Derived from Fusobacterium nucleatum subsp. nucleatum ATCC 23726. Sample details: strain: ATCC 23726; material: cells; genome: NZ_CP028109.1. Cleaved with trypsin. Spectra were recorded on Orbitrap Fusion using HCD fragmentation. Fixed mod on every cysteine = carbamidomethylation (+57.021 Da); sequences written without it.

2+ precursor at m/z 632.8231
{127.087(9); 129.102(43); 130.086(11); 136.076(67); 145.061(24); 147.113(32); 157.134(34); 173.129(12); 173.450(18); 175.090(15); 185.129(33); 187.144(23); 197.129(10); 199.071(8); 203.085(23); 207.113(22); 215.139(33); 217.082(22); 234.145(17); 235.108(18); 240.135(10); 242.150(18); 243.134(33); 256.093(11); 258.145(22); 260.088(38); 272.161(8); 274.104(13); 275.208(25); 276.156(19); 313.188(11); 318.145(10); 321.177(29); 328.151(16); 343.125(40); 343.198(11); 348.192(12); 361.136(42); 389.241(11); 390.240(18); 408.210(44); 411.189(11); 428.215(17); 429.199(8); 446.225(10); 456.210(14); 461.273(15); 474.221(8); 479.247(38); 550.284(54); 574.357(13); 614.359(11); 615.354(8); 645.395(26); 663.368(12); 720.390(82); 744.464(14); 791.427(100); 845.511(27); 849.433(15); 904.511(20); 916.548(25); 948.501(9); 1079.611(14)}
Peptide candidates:
1) SGDTLAGIAASSSK, 0.99
Chemical formula: C51H89N15O22 | Theoretical neutral mass: 1263.6307 Da | Error: +0.8 ppm | Matched intensity: 60% | Organism: Fusobacterium nucleatum | Stretches of unproven order: S1-G2
Fragment ions:
| m/z | ion |
|---|---|
| 791.427 | y9 |
| 720.390 | y8 |
| 550.284 | y6 |
| 408.210 | y4 |
| 129.102 | y1-H2O |
| 361.136 | b4 |
| 343.125 | b4-H2O |
| 260.088 | b3 |
| 479.247 | y5 |
| 157.134 | LA-CO internal |
| 185.129 | LA internal |
| 215.139 | TL internal |
| 147.113 | y1 |
| 321.177 | y3 |
| 145.061 | b2 |
| 187.144 | TL-CO internal |
| 217.082 | DT internal |
| 904.511 | y10 |
| 242.150 | LAG internal |
| 234.145 | y2 |
| 456.210 | b5-H2O |
| 274.104 | GDT internal |
| 663.368 | y7 |
| 256.093 | GDT-H2O internal |
| 343.198 | TLAG internal |
| 313.188 | AGIA internal |
| 130.086 | y1-NH3 |
| 197.129 | TL-H2O internal |
| 446.225 | a5 |
| 199.071 | DT-H2O internal |
| 474.221 | b5 |